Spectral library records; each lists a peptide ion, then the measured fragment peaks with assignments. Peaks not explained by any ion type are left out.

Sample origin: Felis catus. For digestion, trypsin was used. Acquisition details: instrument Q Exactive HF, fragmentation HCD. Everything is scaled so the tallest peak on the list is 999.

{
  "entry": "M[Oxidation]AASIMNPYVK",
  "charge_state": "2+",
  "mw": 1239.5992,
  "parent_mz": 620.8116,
  "peakList": [[86.10, 999, "immonium L/I"], [104.05, 79, "immonium M"], [129.10, 329, "y1-H2O"], [130.09, 246, "y1-NH3"], [136.08, 356, "immonium Y"], [143.08, 70, "internal AA"], [147.11, 441, "y1"], [155.08, 255, "b2-CH4SO"], [191.09, 643, "a2"], [219.08, 545, "b2"], [226.12, 344, "b3-CH4SO"], [230.11, 93, "internal AAS"], [246.18, 174, "y2"], [261.12, 104, "internal PY"], [290.12, 201, "b3"], [506.30, 450, "y4"], [751.38, 74, "y6"], [951.50, 80, "y8"], [1022.53, 92, "y9"]]
}
Posterior probability: 99%